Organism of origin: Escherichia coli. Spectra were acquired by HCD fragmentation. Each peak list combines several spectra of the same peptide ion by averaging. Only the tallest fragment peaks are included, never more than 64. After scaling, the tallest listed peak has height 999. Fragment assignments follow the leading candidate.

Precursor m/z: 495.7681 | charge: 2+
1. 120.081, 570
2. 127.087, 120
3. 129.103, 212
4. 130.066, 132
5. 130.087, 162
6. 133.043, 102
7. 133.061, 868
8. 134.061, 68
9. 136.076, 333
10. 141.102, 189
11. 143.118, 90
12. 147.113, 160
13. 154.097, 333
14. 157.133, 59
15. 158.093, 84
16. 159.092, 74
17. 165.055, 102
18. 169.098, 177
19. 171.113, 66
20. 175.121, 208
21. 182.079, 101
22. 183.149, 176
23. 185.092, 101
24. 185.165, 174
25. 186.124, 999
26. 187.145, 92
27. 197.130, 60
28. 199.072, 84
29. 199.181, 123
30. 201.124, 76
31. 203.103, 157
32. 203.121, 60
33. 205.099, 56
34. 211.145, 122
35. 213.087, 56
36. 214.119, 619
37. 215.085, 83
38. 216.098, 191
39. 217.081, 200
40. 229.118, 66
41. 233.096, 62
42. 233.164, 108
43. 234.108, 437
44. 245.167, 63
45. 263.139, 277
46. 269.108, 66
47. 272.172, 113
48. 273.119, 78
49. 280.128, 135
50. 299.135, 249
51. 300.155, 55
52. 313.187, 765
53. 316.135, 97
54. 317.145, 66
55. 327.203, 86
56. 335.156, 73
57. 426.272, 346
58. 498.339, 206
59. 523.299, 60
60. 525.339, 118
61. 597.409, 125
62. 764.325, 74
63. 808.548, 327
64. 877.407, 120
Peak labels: 133.061 (y1), 186.124 (a2), 214.119 (b2), 216.098 (y2-H2O), 217.081 (y2-NH3), 234.108 (y2), 313.187 (b3), 317.145 (y3-H2O), 335.156 (y3), 426.272 (b4), 525.339 (b5)
Hits:
1. NVVLVMTTN [very high]
PTMs: none
Molecular formula: C42H75N11O14S
Cleavages seen: 7 of 8
Protein: ATP-dependent Clp protease ATP-binding subunit ClpA (clpA, P0ABH9)
Location: 598-606
Protein's organism: Escherichia coli
Residues whose order the peaks leave open: N1-V2